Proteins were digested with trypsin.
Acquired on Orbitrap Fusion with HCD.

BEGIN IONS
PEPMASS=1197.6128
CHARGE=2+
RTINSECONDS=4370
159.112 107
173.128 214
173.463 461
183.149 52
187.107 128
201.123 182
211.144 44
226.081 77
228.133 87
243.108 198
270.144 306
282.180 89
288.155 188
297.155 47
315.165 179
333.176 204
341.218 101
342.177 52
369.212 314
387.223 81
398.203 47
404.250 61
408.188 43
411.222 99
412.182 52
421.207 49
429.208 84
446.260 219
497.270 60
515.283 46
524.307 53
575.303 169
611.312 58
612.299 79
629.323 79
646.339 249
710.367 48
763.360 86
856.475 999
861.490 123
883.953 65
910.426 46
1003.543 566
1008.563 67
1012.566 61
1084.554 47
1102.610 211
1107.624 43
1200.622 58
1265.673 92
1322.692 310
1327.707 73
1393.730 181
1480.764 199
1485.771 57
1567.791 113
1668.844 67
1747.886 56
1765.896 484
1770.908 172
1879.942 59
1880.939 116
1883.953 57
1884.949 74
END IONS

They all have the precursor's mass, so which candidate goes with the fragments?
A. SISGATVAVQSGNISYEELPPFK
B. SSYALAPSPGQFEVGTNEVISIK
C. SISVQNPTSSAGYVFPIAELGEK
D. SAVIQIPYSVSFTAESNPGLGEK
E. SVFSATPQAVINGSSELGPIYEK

Result: C, SISVQNPTSSAGYVFPIAELGEK.

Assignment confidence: 99%
Identified fragments: {"159.11": "internal SV-CO", "173.13": "a2", "183.15": "internal PI-CO", "187.11": "internal SV", "201.12": "b2", "211.14": "internal PI", "228.13": "internal VQ", "243.11": "internal QN", "270.14": "b3-H2O", "282.18": "internal PIA", "288.16": "b3", "315.17": "y3-H2O", "333.18": "y3", "342.18": "internal VQN", "369.21": "b4-H2O", "387.22": "b4", "411.22": "internal PIAE", "429.21": "internal SVQN", "446.26": "y4", "497.27": "b5-H2O", "515.28": "b5", "524.31": "internal PIAEL", "575.30": "y5", "611.31": "b6-H2O", "612.30": "b6-NH3", "629.32": "b6", "646.34": "y6", "856.48": "y8", "1003.54": "y9", "1102.61": "y10", "1265.67": "y11", "1322.69": "y12", "1393.73": "y13", "1480.76": "y14", "1567.79": "y15", "1668.84": "y16", "1747.89": "y17-H2O", "1765.90": "y17", "1879.94": "y18", "1880.94": "y18 isotope"}